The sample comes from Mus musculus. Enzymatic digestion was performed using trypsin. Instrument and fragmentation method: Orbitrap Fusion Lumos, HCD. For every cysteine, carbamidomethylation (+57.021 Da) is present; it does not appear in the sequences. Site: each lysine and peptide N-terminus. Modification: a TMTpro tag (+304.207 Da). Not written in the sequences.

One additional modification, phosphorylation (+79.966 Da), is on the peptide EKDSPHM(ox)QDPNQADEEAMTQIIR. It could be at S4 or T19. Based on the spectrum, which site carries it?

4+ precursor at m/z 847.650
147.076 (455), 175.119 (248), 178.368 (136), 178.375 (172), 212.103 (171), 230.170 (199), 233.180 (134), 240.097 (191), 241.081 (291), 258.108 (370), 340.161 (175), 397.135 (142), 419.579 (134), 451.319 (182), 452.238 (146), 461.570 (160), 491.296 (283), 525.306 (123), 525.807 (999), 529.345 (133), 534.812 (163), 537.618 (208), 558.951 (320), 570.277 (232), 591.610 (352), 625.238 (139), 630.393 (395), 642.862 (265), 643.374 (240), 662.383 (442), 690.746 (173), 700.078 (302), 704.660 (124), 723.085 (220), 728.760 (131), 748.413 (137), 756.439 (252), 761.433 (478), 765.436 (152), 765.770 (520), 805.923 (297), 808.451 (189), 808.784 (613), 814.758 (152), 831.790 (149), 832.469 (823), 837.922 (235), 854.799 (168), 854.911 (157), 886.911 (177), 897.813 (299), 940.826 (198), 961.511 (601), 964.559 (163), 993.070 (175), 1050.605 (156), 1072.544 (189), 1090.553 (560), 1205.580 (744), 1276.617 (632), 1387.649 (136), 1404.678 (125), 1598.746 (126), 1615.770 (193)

It sits on S4: EKDS(ph)PHM(ox)QDPNQADEEAMTQIIR. Localization to S4 is in line with y7 at 832.469, y10 at 1205.580 and y11 at 1276.617; localization to T19 is not.

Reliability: 99%
Fragment annotation: 175.119 y1; 212.103 int. PN; 340.161 int. PNQ; 461.570 b6+++; 491.296 b3++; 525.807 b4-H3PO4++; 529.345 y4; 591.610 b9+++; 625.238 int. PHM(ox)QD; 630.393 y5; 642.862 b6-H3PO4++; 704.660 b12+++; 761.433 y6; 832.469 y7; 837.922 b9-H3PO4++; 886.911 b9++; 961.511 y8; 964.559 b3-NH3; 1050.605 b4-H3PO4; 1072.544 y9-H2O; 1090.553 y9; 1205.580 y10; 1276.617 y11; 1387.649 y12-NH3; 1404.678 y12; 1598.746 y14-NH3; 1615.770 y14